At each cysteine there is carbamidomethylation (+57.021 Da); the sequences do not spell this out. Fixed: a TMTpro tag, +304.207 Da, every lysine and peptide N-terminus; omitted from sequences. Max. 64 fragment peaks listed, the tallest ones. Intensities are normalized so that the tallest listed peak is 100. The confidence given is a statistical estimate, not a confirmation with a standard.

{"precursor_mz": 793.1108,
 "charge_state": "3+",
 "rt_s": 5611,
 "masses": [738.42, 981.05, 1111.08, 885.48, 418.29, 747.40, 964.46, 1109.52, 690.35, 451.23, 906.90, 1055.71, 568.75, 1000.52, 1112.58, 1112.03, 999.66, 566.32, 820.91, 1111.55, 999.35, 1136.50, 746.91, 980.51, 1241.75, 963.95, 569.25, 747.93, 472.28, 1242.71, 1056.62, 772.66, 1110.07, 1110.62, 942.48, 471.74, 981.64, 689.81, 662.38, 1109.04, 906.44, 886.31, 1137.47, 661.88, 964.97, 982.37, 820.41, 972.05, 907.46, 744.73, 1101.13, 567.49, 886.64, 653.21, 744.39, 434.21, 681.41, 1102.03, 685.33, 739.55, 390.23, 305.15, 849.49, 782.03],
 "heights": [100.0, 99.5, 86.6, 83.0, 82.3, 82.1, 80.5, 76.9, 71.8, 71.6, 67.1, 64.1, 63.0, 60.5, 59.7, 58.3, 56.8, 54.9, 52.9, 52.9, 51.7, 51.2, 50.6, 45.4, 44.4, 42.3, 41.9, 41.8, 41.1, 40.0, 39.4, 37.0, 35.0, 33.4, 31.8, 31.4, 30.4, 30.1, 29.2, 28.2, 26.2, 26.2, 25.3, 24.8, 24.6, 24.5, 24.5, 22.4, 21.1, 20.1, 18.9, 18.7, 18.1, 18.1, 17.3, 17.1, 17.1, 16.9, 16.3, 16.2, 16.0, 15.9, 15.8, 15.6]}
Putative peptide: LPAVSLGLWHNFGDDK
P(correct): 99%
Modified residues: only the fixed ones
Theoretical neutral mass: 2376.3087 Da
Precursor mass error: +0.8 ppm
From protein: Putative ion channel subunit (KY5_5152c, A0A291QED4)
Residues: 39-54
Organism: Streptomyces formicae
Observed mass: 2376.311 Da
Order not fixed by the main ion series: P2-V4, S5-G7
Explained peaks:
451.23: y1
566.32: y2
681.41: y3
738.42: y4
885.48: y5
999.35: y6
1136.50: y7
661.88: y8++
980.51: y15++
418.29: b1
685.33: b4
942.48: b7
1055.71: b8
1241.75: b9
690.35: b10++
820.91: b12++
906.90: b14++
964.46: b15++
390.23: a1
746.91: y10++ or b11++
567.49: y2 isotope
739.55: y4 isotope
886.31: y5 isotope
1056.62: b8 isotope
1137.47: y7 isotope
1242.71: b9 isotope

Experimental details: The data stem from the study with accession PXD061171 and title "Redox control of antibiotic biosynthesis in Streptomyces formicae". The sample was prepared from Streptomyces formicae. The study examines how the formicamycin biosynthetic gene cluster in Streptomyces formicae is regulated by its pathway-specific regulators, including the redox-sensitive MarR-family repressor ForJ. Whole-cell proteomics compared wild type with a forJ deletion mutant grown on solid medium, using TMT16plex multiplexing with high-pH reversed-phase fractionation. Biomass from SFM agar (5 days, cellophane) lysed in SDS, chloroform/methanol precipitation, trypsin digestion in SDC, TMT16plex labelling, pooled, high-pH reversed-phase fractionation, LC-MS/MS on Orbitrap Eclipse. Sample details: material: whole-cell biomass; medium: SFM agar; time: 5 days growth. The protein sample was treated with trypsin for digestion. Instrument = Orbitrap Eclipse; fragmentation = CID. Fragment m/z values are accurate only to about 0.5.